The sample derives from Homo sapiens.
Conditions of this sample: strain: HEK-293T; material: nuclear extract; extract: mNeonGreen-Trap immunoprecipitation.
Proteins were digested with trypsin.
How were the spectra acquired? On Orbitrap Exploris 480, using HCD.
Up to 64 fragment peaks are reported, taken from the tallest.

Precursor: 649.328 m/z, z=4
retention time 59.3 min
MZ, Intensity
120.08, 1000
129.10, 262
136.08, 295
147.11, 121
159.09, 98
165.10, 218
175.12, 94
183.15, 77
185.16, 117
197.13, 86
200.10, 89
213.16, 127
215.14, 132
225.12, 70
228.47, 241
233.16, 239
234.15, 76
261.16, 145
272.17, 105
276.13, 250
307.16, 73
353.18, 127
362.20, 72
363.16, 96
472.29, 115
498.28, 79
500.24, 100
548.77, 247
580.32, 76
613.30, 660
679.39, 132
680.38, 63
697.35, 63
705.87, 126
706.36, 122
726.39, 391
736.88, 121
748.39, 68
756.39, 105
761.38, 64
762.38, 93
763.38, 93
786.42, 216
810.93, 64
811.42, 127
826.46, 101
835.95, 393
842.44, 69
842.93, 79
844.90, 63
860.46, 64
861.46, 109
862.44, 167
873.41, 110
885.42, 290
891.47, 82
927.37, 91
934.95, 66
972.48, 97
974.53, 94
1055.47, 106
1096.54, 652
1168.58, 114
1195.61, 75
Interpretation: RLNNDLVGSTENLLKEDSCTASSK
Posterior probability: 90%
Modifications: none | Intensity explained: 22% | Backbone bonds with an ion: 8 of 23 | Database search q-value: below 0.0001 | Protein match: Macoilin (MACO1, Q8N5G2) | Protein positions: 297-320 | Order not fixed by the main ion series: R1-N4, G8-L14, E16-S22
Peak assignments: y1-H2O (129.10), y1 (147.11), y2 (234.15), b5++ (307.16), b4 (498.28), b5 (613.30), b6 (726.39), y17++ (885.42), y9 (927.37), y18++ (934.95), y10 (1055.47)